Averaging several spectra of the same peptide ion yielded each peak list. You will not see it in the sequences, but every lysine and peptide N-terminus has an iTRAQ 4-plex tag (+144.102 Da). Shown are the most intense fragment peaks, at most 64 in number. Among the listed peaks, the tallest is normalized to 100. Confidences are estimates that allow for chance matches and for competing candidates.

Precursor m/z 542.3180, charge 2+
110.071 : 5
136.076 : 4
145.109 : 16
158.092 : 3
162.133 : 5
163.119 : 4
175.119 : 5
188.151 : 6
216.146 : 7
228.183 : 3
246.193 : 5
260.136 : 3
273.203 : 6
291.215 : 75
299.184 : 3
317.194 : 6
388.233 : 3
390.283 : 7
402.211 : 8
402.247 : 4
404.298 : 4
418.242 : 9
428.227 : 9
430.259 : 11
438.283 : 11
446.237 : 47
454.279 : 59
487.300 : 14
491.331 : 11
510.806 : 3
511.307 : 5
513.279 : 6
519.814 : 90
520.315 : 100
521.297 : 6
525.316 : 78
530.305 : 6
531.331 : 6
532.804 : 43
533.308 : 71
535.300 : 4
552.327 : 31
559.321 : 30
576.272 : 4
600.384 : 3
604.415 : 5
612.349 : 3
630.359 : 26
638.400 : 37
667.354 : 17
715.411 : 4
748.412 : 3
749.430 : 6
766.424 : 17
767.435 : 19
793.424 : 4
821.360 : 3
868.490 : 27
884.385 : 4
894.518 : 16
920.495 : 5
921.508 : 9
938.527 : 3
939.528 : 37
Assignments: 136.08 (Imm-Y), 145.11 (cleaved tag), 188.15 (a1), 216.15 (b1), 273.20 (y1-H2O), 291.22 (y1), 299.18 (b2-H2O), 317.19 (b2), 418.24 (a3), 428.23 (b3-H2O), 446.24 (b3), 454.28 (y2), 525.32 (y3), 531.33 (a4), 533.31 (p-H2O²⁺), 559.32 (b4), 612.35 (b5-H2O), 630.36 (b5), 638.40 (y4), 749.43 (y5-H2O), 793.42 (b6), 868.49 (y6)
Call: ATEIAYK
Estimated confidence: almost certain
Close rivals: none
Modified residues: only the fixed ones
Formula: C44[13C]6H82N10[15N]2O14
Theoretical neutral mass: 1082.6215 Da
Matched intensity: 49%
Bonds covered: 6 of 6
Order taken from the database: none

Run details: The sample was prepared from Plasmodium falciparum. Fragmentation mode: HCD.